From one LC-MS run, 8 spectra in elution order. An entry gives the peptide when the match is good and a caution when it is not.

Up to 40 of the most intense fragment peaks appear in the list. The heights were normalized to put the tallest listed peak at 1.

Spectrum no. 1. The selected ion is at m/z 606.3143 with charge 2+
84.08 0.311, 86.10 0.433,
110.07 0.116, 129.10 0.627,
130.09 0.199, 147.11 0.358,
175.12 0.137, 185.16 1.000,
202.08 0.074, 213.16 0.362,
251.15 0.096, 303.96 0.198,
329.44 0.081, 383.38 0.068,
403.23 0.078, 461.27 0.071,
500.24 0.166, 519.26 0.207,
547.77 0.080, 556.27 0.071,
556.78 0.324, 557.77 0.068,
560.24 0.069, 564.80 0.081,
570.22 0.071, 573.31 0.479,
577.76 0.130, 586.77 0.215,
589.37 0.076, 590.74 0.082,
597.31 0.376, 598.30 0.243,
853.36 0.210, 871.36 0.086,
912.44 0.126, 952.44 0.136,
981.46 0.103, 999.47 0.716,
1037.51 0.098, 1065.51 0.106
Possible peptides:
  VLSGEDKSNIK and a sodium ion in place of a proton (+21.982 Da), position not fixed by the fragments, 0.90
Peak labels: {"147.11": "y1", "461.27": "y4", "589.37": "y5", "912.44": "y8", "999.47": "y9", "500.24": "y9²⁺", "556.78": "y10²⁺", "213.16": "b2", "952.44": "b9", "1065.51": "b10", "129.10": "y1-H2O", "130.09": "y1-NH3", "981.46": "y9-H2O", "547.77": "y10-H2O²⁺", "185.16": "a2", "597.31": "p-H2O²⁺", "202.08": "SN internal", "84.08": "immonium K-NH3", "86.10": "immonium L/I"}

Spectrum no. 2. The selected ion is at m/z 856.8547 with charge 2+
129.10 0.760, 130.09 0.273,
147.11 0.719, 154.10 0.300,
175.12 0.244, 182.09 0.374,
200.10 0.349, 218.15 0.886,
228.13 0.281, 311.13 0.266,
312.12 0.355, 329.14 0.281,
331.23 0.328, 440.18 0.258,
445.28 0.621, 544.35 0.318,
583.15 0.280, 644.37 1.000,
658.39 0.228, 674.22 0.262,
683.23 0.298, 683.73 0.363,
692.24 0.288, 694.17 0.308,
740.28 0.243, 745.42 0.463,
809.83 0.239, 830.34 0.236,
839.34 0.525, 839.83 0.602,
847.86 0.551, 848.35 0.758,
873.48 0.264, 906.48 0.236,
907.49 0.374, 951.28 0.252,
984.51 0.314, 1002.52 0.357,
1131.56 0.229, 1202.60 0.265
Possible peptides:
  QAEEAEEQSNVNLAK plus an iron(III) ion in place of three protons (+52.911 Da), site not determined, 0.90
Peak labels: {"147.11": "y1", "218.15": "y2", "331.23": "y3", "445.28": "y4", "544.35": "y5", "658.39": "y6", "745.42": "y7", "873.48": "y8", "1002.52": "y9", "1131.56": "y10", "1202.60": "y11", "200.10": "b2", "329.14": "b3", "129.10": "y1-H2O", "130.09": "y1-NH3", "984.51": "y9-H2O", "182.09": "b2-H2O", "311.13": "b3-H2O", "312.12": "b3-NH3", "228.13": "NL internal"}

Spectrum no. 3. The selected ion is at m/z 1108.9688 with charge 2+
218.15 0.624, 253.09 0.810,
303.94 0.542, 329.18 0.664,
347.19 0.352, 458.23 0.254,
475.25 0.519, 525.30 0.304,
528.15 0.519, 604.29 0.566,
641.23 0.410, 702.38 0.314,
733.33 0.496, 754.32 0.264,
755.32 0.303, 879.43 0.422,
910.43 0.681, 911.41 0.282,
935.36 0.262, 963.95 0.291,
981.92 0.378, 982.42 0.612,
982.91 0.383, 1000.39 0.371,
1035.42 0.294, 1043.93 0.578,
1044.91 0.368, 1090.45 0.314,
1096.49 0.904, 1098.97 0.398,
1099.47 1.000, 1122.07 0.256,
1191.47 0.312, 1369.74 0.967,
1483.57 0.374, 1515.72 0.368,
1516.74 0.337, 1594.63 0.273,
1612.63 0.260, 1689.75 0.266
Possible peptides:
  HDC(cam)DLLREQYEEEMEAK + a sodium ion in place of a proton (+21.982 Da) (site open), 0.40
Peak labels: {"218.15": "y2", "347.19": "y3", "1689.75": "y13", "982.91": "y15²⁺", "253.09": "b2", "528.15": "b4", "641.23": "b5", "754.32": "b6", "910.43": "b7", "1000.39": "b15²⁺", "329.18": "y3-H2O"}

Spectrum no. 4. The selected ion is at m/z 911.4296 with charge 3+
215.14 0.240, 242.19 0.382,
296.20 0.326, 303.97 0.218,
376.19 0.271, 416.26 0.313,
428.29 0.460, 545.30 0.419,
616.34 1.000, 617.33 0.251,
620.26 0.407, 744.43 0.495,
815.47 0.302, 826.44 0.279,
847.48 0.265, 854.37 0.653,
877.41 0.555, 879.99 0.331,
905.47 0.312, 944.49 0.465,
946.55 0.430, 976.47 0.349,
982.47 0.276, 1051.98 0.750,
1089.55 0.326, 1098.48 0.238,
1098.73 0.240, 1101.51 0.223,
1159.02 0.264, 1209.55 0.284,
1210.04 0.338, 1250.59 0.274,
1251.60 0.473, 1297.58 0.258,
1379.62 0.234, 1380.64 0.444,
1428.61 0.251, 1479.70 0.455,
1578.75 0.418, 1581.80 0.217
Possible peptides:
  VTLTDVSQTSASLMWEKPEHDGGSR with an M+1 precursor, 0.85
Peak labels: {"376.19": "y4", "854.37": "y8", "982.47": "y9", "1297.58": "y11", "1051.98": "y19²⁺", "1101.51": "y20²⁺", "1159.02": "y21²⁺", "1209.55": "y22²⁺", "296.20": "b3-H2O"}

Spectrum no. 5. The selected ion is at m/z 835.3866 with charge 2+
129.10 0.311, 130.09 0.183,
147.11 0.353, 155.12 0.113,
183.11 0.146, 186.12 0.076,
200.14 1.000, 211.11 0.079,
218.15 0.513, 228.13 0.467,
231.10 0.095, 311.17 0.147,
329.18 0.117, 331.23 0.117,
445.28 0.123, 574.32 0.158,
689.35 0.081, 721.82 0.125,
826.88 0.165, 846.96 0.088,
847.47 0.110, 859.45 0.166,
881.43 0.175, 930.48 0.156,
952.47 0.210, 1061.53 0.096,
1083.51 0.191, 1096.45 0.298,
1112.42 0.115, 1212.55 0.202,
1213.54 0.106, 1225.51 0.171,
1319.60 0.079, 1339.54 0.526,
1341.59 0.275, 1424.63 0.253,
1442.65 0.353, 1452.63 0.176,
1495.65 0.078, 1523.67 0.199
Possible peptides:
  NLTEEMAGLDENIAK with a sodium ion in place of a proton (+21.982 Da) (unlocalised), 0.90
Peak labels: {"147.11": "y1", "218.15": "y2", "331.23": "y3", "445.28": "y4", "574.32": "y5", "689.35": "y6", "859.45": "y8", "930.48": "y9", "1061.53": "y10", "1341.59": "y12", "1442.65": "y13", "721.82": "y13²⁺", "228.13": "b2", "329.18": "b3", "1096.45": "b10", "1339.54": "b12", "1452.63": "b13", "1523.67": "b14", "129.10": "y1-H2O", "130.09": "y1-NH3", "1424.63": "y13-H2O", "211.11": "b2-NH3", "311.17": "b3-H2O", "200.14": "a2", "826.88": "p-NH3²⁺"}

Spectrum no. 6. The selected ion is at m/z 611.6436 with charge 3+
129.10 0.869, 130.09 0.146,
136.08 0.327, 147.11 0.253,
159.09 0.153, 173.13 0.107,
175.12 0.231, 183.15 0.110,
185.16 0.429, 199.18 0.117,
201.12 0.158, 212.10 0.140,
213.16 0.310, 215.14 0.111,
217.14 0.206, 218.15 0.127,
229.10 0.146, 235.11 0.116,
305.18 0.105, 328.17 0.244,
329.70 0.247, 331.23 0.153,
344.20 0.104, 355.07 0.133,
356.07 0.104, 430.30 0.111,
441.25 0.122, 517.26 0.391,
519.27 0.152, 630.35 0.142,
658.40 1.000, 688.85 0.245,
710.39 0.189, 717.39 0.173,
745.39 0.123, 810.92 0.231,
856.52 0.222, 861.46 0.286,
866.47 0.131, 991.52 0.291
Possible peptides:
  FKFSSLMDSMPMVLAK with an M+1 precursor, 0.90
Peak labels: {"147.11": "y1", "218.15": "y2", "331.23": "y3", "430.30": "y4", "658.40": "y6", "329.70": "y6²⁺", "129.10": "y1-H2O", "130.09": "y1-NH3", "201.12": "y2-NH3", "328.17": "PMV internal", "344.20": "MVL internal", "441.25": "PMVL internal"}

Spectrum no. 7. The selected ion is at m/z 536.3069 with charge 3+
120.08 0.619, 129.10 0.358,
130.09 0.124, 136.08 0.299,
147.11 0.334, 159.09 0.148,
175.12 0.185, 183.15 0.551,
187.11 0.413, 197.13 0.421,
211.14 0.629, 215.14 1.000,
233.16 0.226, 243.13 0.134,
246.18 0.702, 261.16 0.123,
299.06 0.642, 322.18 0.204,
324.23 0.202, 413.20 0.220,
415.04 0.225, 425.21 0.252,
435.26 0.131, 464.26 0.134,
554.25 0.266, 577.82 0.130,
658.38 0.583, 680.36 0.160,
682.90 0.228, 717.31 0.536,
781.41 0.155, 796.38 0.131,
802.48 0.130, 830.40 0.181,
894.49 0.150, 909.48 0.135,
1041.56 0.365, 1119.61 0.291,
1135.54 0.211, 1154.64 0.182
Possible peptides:
  ELPLIFITPLSDVK plus a sodium ion in place of a proton (+21.982 Da), site not determined, 0.90
Peak labels: {"147.11": "y1", "246.18": "y2", "680.36": "y6", "781.41": "y7", "894.49": "y8", "1041.56": "y9", "1154.64": "y10", "577.82": "y10²⁺", "243.13": "b2", "129.10": "y1-H2O", "130.09": "y1-NH3", "322.18": "b3-H2O", "435.26": "b4-H2O", "215.14": "a2", "324.23": "LPL internal", "120.08": "immonium F"}

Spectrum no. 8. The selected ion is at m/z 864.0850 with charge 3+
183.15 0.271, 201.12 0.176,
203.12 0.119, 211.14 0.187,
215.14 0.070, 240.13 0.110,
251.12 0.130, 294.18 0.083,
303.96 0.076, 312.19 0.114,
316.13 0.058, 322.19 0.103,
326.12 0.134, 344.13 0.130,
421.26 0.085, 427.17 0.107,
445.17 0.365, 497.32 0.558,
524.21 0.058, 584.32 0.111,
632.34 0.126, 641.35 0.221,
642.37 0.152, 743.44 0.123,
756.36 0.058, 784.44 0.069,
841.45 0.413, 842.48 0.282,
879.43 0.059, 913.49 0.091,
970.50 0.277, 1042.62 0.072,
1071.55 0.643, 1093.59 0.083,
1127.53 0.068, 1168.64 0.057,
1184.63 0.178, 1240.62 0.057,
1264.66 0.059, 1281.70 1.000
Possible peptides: unassigned

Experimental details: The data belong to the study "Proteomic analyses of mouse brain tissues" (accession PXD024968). Sample from Mus musculus. The digestion used trypsin. The instrument was Q Exactive HF, and the fragmentation method was HCD.